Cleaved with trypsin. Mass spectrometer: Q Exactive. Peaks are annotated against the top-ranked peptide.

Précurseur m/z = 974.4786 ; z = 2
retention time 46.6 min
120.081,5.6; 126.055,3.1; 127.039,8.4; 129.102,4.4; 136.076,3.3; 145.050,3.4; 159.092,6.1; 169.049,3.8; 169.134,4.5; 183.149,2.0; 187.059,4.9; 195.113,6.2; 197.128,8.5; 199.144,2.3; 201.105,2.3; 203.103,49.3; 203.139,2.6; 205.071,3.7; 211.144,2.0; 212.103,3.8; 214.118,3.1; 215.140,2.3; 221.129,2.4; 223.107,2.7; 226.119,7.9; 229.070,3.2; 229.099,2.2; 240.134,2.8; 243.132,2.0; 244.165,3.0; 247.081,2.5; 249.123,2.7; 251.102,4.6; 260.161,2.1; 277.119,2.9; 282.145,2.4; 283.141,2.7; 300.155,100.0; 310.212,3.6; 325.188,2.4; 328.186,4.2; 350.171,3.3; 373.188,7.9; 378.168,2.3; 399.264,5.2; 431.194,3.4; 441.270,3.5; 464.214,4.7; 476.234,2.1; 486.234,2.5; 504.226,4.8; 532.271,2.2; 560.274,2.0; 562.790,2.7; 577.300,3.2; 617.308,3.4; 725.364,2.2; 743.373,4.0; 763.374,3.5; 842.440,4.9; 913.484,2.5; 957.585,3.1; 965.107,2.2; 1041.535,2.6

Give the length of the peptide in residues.
It contains 17 residues.

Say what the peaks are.
203.103 is y2 +PS, 300.155 is y3 +P, 431.194 is y4 +M, 486.234 is b4, 743.373 is b6 +KE, 842.440 is b7 +V, 913.484 is b8 +A, 1041.535 is b9 +Q, 282.145 is y3-H2O, 725.364 is b6-H2O, 562.790 is b10-H2O(2+), 195.113 is int(PP), 201.105 is int(MP-CO), 221.129 is int(TF-CO), 229.099 is int(MP), 249.123 is int(TF), 277.119 is int(FE), 378.168 is int(TFE), 120.081 is immonium F, 159.092 is immonium W

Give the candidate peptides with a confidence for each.
LGWEKEVAQTFEVMPPS
Match confidence: confident
Other possibilities: none close

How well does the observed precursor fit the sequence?
The mass error is -1.1 ppm, as the calculated m/z is 974.4797.

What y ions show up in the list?
y2, y3 and y4.

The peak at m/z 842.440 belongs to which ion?
At m/z 842.440 the ion is b7, which denotes the first 7 residues (LGWEKEV), charge 1+.

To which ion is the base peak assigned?
At m/z 300.155 the ion is y3, which denotes the last 3 residues (PPS), charge 1+.